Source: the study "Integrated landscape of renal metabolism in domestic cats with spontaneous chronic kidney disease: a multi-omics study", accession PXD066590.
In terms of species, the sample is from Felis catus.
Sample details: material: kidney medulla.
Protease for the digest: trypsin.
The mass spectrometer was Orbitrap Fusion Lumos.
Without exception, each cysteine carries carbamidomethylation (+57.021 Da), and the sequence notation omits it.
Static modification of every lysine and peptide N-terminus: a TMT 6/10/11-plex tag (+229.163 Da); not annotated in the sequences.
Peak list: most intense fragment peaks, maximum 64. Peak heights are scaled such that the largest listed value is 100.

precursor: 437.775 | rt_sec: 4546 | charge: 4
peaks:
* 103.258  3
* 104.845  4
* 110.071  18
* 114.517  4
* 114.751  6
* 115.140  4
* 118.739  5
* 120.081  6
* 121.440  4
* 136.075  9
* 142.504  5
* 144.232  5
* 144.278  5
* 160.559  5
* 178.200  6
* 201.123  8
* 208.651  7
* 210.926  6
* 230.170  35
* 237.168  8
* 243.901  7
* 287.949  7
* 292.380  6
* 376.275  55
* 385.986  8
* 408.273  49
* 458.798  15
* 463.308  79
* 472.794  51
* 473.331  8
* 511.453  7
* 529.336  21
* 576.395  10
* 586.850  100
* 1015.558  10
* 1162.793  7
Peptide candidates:
1. LKDELDISK [high, 99%]
Modifications: only the fixed ones | Calculated monoisotopic mass: 1747.0700 Da | Cleavages seen: 6 of 8 | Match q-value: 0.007 | Protein match: B-cell receptor-associated protein (BCAP31, A0ABI7VTQ7) | Observed mass: 1747.071 Da | Residues the ladder does not order: L1-D3
Marked peaks:
376.28 y1 +K
463.31 y2 +S
576.40 y3 +I
408.27 b3^2 +LKD
472.79 b4^2 +E
529.34 b5^2 +L
586.85 b6^2 +D
201.12 int IS
230.17 tag ion